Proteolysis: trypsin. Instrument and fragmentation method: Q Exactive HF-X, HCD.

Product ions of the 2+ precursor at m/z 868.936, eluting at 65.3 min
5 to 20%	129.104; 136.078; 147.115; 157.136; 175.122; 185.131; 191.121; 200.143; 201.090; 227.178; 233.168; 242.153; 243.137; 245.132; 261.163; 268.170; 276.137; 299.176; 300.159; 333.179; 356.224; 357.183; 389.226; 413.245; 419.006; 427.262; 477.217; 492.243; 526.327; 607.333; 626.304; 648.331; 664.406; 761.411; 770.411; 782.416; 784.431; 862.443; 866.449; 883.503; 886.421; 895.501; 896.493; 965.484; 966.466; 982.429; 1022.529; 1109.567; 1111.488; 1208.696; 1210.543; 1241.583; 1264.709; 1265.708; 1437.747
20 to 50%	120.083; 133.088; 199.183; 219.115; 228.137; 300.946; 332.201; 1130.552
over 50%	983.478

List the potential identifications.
{"AFLFQFPPYFAC[Carbamidomethyl]TK": "fairly confident"}

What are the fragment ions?
120.083: immonium F
129.104: y1-H2O
136.078: immonium Y
147.115: y1
191.121: a2
219.115: b2
332.201: b3
389.226: int. LFQ
492.243: y8^2
607.333: b5
626.304: y5
886.421: y7
983.478: y8
1130.552: y9
1241.583: y10-NH3

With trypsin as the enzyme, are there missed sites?
No.

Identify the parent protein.
DUF72 domain-containing protein (CKN69_04605, A0A2R8A3K3, Carnobacterium divergens), residues 104 to 117; it is shared, with other genes numbering 1.